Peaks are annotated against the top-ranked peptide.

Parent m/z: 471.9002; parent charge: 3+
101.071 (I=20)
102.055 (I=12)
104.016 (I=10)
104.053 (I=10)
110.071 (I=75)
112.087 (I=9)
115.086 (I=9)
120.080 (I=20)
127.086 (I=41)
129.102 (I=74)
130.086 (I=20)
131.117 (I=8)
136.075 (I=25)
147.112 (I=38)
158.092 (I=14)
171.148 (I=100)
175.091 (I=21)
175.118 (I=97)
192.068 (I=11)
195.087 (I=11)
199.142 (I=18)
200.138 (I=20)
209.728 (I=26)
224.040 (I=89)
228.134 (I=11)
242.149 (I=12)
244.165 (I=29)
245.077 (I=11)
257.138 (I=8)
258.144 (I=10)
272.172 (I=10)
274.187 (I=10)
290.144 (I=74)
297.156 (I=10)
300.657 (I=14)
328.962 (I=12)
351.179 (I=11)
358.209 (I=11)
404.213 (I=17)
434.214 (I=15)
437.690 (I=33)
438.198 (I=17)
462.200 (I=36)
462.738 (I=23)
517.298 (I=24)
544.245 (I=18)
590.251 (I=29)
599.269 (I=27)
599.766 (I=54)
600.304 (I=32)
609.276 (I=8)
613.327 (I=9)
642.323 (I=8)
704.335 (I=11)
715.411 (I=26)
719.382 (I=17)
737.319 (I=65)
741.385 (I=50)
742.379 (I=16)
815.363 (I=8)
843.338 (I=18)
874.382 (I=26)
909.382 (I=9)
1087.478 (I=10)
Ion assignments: a2 171.15, y1 175.12, imm H 110.07, y2 290.14, y6 737.32, y11-NH3^2+ 599.77, y4 462.20, y7^2+ 437.69, y5 590.25, y11-H2O^2+ 599.27, y7 874.38, imm Q 101.07, internal VQ-CO 200.14, imm F 120.08, y10^2+ 544.25, b2 199.14, b8-NH3^2+ 404.21, y1-NH3 158.09, internal GGVH 351.18, internal VQ 228.13, y10 1087.48, imm R-NH3 112.09
Rank 1: VVQGGVHFQGDDR
How sure: 99%
Modifications: none; Calculated mass: 1412.6797 Da; Precursor error: -0.6 ppm; Cleavages seen: 8 of 12; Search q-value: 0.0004; Observed mass: 1412.679 Da

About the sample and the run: Proteolysis: trypsin. Recorded on Q Exactive HF.